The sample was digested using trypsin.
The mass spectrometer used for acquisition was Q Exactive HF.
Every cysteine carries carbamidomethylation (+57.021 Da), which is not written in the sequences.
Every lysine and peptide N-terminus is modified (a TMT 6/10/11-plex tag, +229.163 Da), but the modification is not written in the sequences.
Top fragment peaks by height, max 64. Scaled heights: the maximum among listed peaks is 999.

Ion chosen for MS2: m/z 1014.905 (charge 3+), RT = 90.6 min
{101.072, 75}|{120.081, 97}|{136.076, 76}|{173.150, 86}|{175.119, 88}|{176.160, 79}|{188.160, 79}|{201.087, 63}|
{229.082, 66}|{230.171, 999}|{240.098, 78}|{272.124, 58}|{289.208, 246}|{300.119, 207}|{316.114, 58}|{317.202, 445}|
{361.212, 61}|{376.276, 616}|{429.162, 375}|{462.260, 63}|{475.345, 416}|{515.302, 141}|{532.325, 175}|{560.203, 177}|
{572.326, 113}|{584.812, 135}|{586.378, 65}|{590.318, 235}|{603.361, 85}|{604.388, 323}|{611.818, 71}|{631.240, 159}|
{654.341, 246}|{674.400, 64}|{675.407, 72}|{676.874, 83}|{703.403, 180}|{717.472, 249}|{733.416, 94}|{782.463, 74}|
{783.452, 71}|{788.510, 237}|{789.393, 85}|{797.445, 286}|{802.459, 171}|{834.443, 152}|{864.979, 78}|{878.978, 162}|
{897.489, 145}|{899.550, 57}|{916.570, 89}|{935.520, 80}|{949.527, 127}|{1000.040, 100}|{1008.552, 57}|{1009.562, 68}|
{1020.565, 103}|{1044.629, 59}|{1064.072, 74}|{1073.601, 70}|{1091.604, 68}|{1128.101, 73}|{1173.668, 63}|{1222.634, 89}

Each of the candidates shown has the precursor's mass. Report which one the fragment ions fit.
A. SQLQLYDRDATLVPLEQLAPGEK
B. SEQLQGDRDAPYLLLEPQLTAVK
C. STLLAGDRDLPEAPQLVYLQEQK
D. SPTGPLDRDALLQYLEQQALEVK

D fits best. Tally of matched b and y ions: 2 for A, 3 for B, 3 for C and 23 for D.

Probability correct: 0.99
Peaks accounted for:
- 376.276: y1+
- 475.345: y2+
- 604.388: y3+
- 717.472: y4+
- 788.510: y5+
- 916.570: y6+
- 1044.629: y7+
- 1173.668: y8+
- 1073.601: y16++
- 317.202: b1+
- 515.302: b3+
- 572.326: b4+
- 782.463: b6+
- 897.489: b7+
- 584.812: b9++
- 676.874: b11++
- 733.416: b12++
- 797.445: b13++
- 878.978: b14++
- 935.520: b15++
- 1000.040: b16++
- 1064.072: b17++
- 1128.101: b18++
- 586.378: y3-H2O+
- 899.550: y6-NH3+
- 1222.634: b10-NH3+
- 611.818: b10-NH3++
- 289.208: a1+
- 101.072: immonium Q
- 136.076: immonium Y
- 230.171: intact tag